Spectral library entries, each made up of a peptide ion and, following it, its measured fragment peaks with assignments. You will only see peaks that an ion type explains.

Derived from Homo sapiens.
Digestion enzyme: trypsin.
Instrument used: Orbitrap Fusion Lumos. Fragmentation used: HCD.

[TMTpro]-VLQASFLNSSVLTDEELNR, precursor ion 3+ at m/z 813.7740
120.081/555 <Imm-F>
175.119/168 <y1>
202.082/56 <internal NS>
228.134/82 <internal LN>
305.214/122 <intact tag>
402.249/229 <y3>
404.282/337 <b1>
517.366/300 <b2>
531.288/102 <y4>
645.425/383 <b3>
660.330/338 <y5>
716.462/298 <b4>
775.357/249 <y6>
785.483/605 <b5-18>
803.494/600 <b5>
876.405/770 <y7>
922.566/67 <a6>
932.549/266 <b6-18>
950.561/396 <b6>
971.477/76 <y8-18>
989.488/1000 <y8>
1063.645/282 <b7>
1088.556/365 <y9>
1175.587/318 <y10>
1262.619/262 <y11>
1359.642/122 <y12-17>
1376.661/307 <y12>
1489.746/76 <y13>
How sure: near certain, 99%

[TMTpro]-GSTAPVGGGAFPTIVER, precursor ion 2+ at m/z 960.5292
175.119/336 <y1>
181.097/40 <internal PT-18>
199.108/40 <internal PT>
287.135/34 <y2-17>
294.181/47 <internal PTI-18>
304.162/58 <y2>
305.215/88 <intact tag>
312.192/55 <internal PTI>
362.236/234 <b1>
386.204/33 <y3-17>
403.230/83 <y3>
411.261/39 <internal PTIV>
421.273/74 <a2>
439.231/51 <internal PVGGGA>
449.268/268 <b2>
516.315/50 <y4>
522.321/117 <a3>
532.306/86 <b3-18>
550.316/517 <b3>
593.359/262 <a4>
603.343/142 <b4-18>
621.353/1000 <b4>
697.389/83 <y6-17>
714.415/264 <y6>
718.406/43 <b5>
789.480/60 <a6>
817.475/195 <b6>
861.484/79 <y7>
874.496/52 <b7>
931.518/37 <b8>
932.520/62 <y8>
988.539/49 <b9>
989.542/86 <y9>
1046.564/66 <y10>
1059.576/145 <b10>
1103.585/232 <y11>
1202.654/41 <y12>
1206.645/150 <b11>
1207.647/203 <b11 13C>
1299.706/438 <y13>
1370.743/83 <y14>
1471.792/34 <y15>
How sure: near certain, 99%

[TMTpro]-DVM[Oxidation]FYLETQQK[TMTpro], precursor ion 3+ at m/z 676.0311
120.080/285 <Imm-F>
136.075/547 <Imm-Y>
230.113/93 <internal TQ>
243.133/66 <internal LE>
305.214/92 <intact tag>
420.241/73 <b1>
451.319/1000 <y1>
519.309/125 <b2>
561.367/53 <y2-18>
562.351/183 <y2-17>
579.377/474 <y2>
666.344/551 <b3>
690.411/119 <y3-17>
707.436/154 <y3>
749.413/70 <b4-64>
785.417/66 <a4>
790.466/44 <y4-18>
791.461/50 <y4-17>
808.484/212 <y4>
813.412/807 <b4>
912.478/95 <b5-64>
919.514/75 <y5-18>
937.525/130 <y5>
948.480/81 <a5>
976.475/484 <b5>
1025.560/62 <b6-64>
1050.609/55 <y6>
1089.559/168 <b6>
1218.600/115 <b7>
How sure: near certain, 99%

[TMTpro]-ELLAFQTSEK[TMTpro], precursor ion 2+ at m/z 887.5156
305.214/252 <intact tag>
406.262/114 <a1>
434.256/845 <b1>
451.319/622 <y1>
519.346/126 <a2>
547.341/804 <b2>
580.362/244 <y2>
632.430/143 <a3>
660.425/977 <b3>
667.394/467 <y3>
703.467/60 <a4>
731.461/1000 <b4>
750.432/34 <y4-18>
768.441/641 <y4>
850.535/120 <a5>
878.524/632 <b5>
879.003/170 <p-17^2>
879.475/147 <y5-17>
896.499/414 <y5>
978.593/74 <a6>
1006.588/500 <b6>
1025.557/50 <y6-18>
1043.568/697 <y6>
1089.625/58 <b7-18>
1096.594/49 <y7-18>
1107.635/260 <b7>
1114.604/723 <y7>
1176.656/80 <b8-18>
1194.667/104 <b8>
1227.689/356 <y8>
1295.714/38 <a9>
1305.699/92 <b9-18>
1323.710/233 <b9>
1340.771/325 <y9>
How sure: near certain, 99%